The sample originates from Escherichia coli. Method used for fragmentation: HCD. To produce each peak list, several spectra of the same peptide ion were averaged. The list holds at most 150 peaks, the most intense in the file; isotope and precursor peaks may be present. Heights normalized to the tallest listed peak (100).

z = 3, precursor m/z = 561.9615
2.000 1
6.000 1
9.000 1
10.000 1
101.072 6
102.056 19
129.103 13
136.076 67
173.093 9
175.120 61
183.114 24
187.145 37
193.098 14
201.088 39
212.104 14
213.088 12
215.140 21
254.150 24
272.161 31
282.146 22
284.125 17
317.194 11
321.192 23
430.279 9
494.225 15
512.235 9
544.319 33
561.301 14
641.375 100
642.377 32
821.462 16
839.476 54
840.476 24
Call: Q[Gln->pyro-Glu]VAETIGYPTPNLAAR
Estimated confidence: 99%
Mods: cyclisation to pyroglutamate on Q1 | Elemental formula: C75H118N20O24 | Bonds covered: 8 of 15 | Protein match: Spermidine/putrescine-binding periplasmic protein (potD, P0AFK9) | Taxon: Escherichia coli
Assigned peaks: 102.056 -> Imm-E, 136.076 -> Imm-Y, 173.093 -> internal AE-CO, 175.120 -> y1, 183.114 -> a2, 187.145 -> internal TI-CO, 193.098 -> b2-H2O, 201.088 -> internal AE, 212.104 -> internal PN, 215.140 -> internal TI, 254.150 -> a3, 272.161 -> internal TIG, 282.146 -> b3, 317.194 -> y3, 321.192 -> y6(2+), 430.279 -> y4, 494.225 -> b5-H2O, 512.235 -> b5, 544.319 -> y5, 641.375 -> y6, 642.377 -> y6+i, 821.462 -> y8-H2O, 839.476 -> y8, 840.476 -> y8+i